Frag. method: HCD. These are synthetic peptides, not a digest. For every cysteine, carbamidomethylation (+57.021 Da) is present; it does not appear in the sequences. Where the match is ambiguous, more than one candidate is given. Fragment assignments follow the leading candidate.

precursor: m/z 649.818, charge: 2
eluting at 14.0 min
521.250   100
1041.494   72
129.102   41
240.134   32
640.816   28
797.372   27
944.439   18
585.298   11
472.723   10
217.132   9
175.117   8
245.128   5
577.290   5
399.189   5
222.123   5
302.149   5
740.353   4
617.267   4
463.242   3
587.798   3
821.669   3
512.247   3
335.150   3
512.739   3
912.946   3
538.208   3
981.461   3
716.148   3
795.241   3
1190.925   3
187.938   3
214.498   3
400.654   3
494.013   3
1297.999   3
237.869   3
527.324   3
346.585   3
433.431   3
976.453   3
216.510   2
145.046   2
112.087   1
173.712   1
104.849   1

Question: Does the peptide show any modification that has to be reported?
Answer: Negative.

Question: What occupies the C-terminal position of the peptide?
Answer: The residue is arginine (R).

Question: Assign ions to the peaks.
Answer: {"immonium R-NH3": 112.087, "y1": 175.117, "internal-PF-CO": 217.132, "b2-H2O": 240.134, "internal-PF": 245.128, "internal-PFG": 302.149, "y2": 335.150, "y6^2": 399.189, "y3": 463.242, "y7^2": 472.723, "y8-NH3^2": 512.739, "y8^2": 521.250, "y4": 577.290, "y9^2": 585.298, "p-H2O^2": 640.816, "y5": 740.353, "y6": 797.372, "y7": 944.439, "y8": 1041.494}

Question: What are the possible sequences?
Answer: EKPFGYNKCR [99%]

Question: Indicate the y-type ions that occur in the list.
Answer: y1, y2, y3, y4, y5, y6, y7, y8 and y9.

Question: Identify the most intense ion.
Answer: You are looking at y8^2 at m/z 521.250, which corresponds to the last 8 residues (PFGYNKCR), charge 2+.

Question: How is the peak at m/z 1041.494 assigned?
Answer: m/z 1041.494 is identified as y8, representing the last 8 residues (PFGYNKCR), charge 1+.